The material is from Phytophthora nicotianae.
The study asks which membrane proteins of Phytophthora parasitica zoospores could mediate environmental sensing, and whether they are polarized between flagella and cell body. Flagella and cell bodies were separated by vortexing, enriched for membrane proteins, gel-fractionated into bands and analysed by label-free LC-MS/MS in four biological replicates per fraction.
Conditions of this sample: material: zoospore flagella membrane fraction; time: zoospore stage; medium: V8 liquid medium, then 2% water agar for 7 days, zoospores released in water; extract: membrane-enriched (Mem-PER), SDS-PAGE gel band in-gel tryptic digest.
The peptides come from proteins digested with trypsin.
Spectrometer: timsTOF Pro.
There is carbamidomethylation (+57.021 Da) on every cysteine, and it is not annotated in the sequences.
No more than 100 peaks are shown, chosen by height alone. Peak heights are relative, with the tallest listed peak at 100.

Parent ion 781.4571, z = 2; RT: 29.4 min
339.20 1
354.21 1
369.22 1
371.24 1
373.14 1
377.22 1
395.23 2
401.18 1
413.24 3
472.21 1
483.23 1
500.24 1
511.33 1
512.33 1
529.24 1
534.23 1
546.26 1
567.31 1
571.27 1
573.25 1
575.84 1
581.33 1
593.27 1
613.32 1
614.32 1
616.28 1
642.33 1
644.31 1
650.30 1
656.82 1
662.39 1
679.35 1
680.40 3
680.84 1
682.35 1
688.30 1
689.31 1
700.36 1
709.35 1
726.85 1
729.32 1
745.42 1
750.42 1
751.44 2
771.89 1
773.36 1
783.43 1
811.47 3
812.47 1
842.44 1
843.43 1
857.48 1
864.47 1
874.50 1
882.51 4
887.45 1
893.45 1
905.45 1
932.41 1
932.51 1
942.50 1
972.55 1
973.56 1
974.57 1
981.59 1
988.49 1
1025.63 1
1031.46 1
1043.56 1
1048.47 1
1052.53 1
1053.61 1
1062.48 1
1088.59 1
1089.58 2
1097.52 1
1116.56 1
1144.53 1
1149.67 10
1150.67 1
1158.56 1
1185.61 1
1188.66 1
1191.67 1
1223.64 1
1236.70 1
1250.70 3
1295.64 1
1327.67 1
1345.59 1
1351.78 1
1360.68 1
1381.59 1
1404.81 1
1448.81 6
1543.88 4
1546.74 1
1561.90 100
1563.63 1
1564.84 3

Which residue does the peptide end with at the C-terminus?
R, that is, arginine.

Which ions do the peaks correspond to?
1561.90: p | 1149.67: y11 | 1448.81: y14 | 882.51: y8 | 413.24: b4 | 811.47: y7 | 1250.70: y12 | 680.40: b7 | 395.23: b4-H2O | 751.44: b8 | 1351.78: y13 | 981.59: y9 | 812.47: y7 M+1 | 1150.67: y11 M+1 | 581.33: b6 | 369.22: int(TPAV) | 371.24: y3 | 354.21: y3-NH3 | 1191.67: b12 | 339.20: int(PAVA) | 662.39: b7-H2O

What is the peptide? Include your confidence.
LPTTPAVAPTLEPVR (firm, 99%)